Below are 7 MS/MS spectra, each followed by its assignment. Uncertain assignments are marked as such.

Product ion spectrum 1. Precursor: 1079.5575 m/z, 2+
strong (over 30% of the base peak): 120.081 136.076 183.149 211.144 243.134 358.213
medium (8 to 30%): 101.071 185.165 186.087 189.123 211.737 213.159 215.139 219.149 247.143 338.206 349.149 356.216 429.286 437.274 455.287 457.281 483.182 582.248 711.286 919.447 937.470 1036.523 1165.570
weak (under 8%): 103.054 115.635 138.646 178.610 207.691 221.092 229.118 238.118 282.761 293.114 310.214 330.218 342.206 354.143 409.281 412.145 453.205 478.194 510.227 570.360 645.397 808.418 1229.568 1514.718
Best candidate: EILVEN(-nh3)GQAVEYGQPLFVIG [0.35]; alternatively other [0.65]
Annotated peaks: {"Q immonium": 101.071, "F immonium": 120.081, "Y immonium": 136.076, "y2": 189.123, "a2": 215.139, "b2": 243.134, "b3-H2O": 338.206, "internal YGQ": 349.149, "internal N(-nh3)GQA": 354.143, "b3": 356.216, "internal PLF": 358.213, "internal EN(-nh3)GQ": 412.145, "b4-H2O": 437.274, "b4": 455.287, "internal PLFV": 457.281, "internal EYGQ": 478.194, "y6": 645.397, "b9-H2O": 919.447, "b9": 937.470, "b10": 1036.523, "b11": 1165.570}

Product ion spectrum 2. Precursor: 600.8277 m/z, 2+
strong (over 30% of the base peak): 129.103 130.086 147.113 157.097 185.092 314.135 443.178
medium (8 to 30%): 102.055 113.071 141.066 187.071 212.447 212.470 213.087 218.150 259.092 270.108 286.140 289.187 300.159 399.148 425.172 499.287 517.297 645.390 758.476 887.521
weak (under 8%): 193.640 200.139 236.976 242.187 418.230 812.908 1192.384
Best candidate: (+26)-TGEEIKVEAAK [0.90]
Precursor mass error: +0.9 ppm
Matched intensity: 78%
From protein: DNA-binding protein HU family (hupB2, Q0K5I0)
Annotated peaks: {"E immonium": 102.055, "y1-H2O": 129.103, "y1-NH3": 130.086, "y1": 147.113, "a2": 157.097, "b2": 185.092, "internal GE": 187.071, "y2-H2O": 200.139, "y2": 218.150, "internal IK": 242.187, "internal EE": 259.092, "a3": 286.140, "y3": 289.187, "b3": 314.135, "y4": 418.230, "b4": 443.178, "y5-H2O": 499.287, "y5": 517.297, "y6": 645.390, "y7": 758.476, "y8": 887.521}

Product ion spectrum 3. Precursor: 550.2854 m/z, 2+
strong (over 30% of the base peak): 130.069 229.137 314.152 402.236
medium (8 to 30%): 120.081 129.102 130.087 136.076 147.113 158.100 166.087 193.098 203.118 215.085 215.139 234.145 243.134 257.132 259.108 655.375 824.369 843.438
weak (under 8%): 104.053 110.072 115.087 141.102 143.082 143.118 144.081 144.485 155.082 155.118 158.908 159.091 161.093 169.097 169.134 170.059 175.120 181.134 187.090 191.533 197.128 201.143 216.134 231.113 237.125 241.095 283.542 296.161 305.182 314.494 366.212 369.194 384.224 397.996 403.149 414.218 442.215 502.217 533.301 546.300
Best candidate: (+26)-VMGMGPVPASK [0.90]
Precursor mass error: -0.3 ppm
Matched intensity: 47%
From protein: Acetyl-CoA acetyltransferase (phaA, P14611)
Annotated peaks: {"M immonium": 104.053, "y1-H2O": 129.102, "y1-NH3": 130.087, "internal PA-CO": 141.102, "y1": 147.113, "internal GP": 155.082, "internal PA": 169.097, "internal PV-CO": 169.134, "internal PV": 197.128, "y2-H2O": 216.134, "a2": 229.137, "y2": 234.145, "b2": 257.132, "y3": 305.182, "b3": 314.152, "y4-H2O": 384.224, "y4": 402.236, "b5": 502.217, "y7": 655.375, "y9": 843.438}

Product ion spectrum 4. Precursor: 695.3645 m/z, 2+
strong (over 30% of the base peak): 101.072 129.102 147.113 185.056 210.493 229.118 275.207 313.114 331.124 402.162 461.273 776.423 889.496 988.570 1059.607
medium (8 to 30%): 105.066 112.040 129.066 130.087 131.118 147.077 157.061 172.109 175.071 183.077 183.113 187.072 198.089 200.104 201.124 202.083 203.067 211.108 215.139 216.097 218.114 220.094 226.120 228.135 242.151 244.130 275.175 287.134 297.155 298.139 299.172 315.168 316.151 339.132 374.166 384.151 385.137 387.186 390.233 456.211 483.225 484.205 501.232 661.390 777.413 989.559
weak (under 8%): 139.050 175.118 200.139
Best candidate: N(deam)SQAVIDSIADKK [0.95]
Precursor mass error: -0.2 ppm
Matched intensity: 78%
From protein: Small ribosomal subunit protein bS20 (rpsT, Q0K781)
Annotated peaks: {"Q immonium": 101.072, "y1-H2O": 129.102, "y1-NH3": 130.087, "y1": 147.113, "internal QA-CO": 172.109, "a2": 175.071, "internal SI-H2O": 183.113, "b2-H2O": 185.056, "internal AD": 187.072, "internal SQ-H2O": 198.089, "internal QA": 200.104, "internal SI": 201.124, "b2": 203.067, "internal SQ": 216.097, "internal ID": 229.118, "internal DK": 244.130, "y2": 275.207, "internal SQA": 287.134, "internal IDS-H2O": 298.139, "internal QAV": 299.172, "b3-H2O": 313.114, "internal ADK": 315.168, "internal IDS": 316.151, "b3": 331.124, "a4": 374.166, "b4-H2O": 384.151, "b4-NH3": 385.137, "internal DSIA": 387.186, "y3": 390.233, "b4": 402.162, "y4": 461.273, "b5-H2O": 483.225, "b5-NH3": 484.205, "b5": 501.232, "y6": 661.390, "y7": 776.423, "y8": 889.496, "y9": 988.570, "y10": 1059.607}

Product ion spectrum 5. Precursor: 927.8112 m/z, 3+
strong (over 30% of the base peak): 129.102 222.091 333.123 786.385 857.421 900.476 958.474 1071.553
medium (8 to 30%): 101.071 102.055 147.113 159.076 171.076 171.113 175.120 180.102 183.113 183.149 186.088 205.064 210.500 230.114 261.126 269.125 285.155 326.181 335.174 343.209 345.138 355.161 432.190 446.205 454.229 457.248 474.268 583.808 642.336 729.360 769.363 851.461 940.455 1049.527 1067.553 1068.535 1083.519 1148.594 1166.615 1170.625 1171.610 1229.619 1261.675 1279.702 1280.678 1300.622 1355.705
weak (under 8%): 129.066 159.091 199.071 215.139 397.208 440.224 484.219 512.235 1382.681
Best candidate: (ac)-AGVKPEQVSEVIM(ox)GQVLTAGSGQNPAR [0.75]; alternatively AGVK(ac)PEQVSEVIM(ox)GQVLTAGSGQNPAR [0.10]
From protein: Acetyl-CoA acetyltransferase (phaA, P14611)
Annotated peaks (best match): {"Q immonium": 101.071, "E immonium": 102.055, "internal AG": 129.066, "b2": 171.076, "y1": 175.120, "internal GQ": 186.088, "internal M(ox)G": 205.064, "internal LT": 215.139, "internal TAG": 230.114, "internal IM(ox)": 261.126, "internal GQV": 285.155, "y3-NH3": 326.181, "internal M(ox)GQ": 333.123, "y3": 343.209, "internal PEQ": 355.161, "internal M(ox)GQV": 432.190, "y4-NH3": 440.224, "internal IM(ox)GQ": 446.205, "internal PEQV": 454.229, "y4": 457.248, "b11++": 583.808, "y6": 642.336, "y7": 729.360, "y8-NH3": 769.363, "y8": 786.385, "b8": 851.461, "y9": 857.421, "y10-H2O": 940.455, "y10": 958.474, "b10-H2O": 1049.527, "b10": 1067.553, "y11": 1071.553, "b11-H2O": 1148.594, "b11": 1166.615, "y12": 1170.625, "b12-H2O": 1261.675, "b12": 1279.702, "y13-H2O": 1280.678, "y14": 1355.705}

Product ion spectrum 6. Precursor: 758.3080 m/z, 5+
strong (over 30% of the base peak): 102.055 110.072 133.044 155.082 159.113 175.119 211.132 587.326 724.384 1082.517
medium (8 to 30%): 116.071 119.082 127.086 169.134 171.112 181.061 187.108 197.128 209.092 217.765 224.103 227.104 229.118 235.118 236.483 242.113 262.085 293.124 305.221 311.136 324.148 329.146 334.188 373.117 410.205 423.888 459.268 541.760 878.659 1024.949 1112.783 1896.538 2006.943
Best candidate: VPHWDDC(cam)DHC(cam)HGN(deam)GAEPGSSVETC(cam)PTC(cam)HGAGQVR [0.60]; alternatively other [0.40]
Annotated peaks: {"E immonium": 102.055, "H immonium": 110.072, "C(cam) immonium": 133.044, "a2": 169.134, "y1": 175.119, "b2": 197.128, "internal PGS-H2O": 224.103, "internal PGS": 242.113, "internal PGSS": 329.146, "b3": 334.188, "y4": 459.268, "y10++": 541.760, "y6": 587.326, "y7": 724.384, "y10": 1082.517}

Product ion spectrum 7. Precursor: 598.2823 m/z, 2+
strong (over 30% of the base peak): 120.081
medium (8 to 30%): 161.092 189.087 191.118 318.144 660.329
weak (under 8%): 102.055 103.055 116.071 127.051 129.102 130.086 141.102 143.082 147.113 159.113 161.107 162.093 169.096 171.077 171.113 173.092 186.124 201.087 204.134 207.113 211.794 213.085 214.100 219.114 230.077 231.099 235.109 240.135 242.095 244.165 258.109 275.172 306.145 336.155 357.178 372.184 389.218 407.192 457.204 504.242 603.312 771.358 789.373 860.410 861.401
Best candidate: unknown

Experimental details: The biological source of the sample is Cupriavidus necator H16. The peptides result from digestion with trypsin. Instrument of acquisition: Q Exactive HF. Where isotope peaks gave a fragment's charge, it was converted to its singly charged m/z.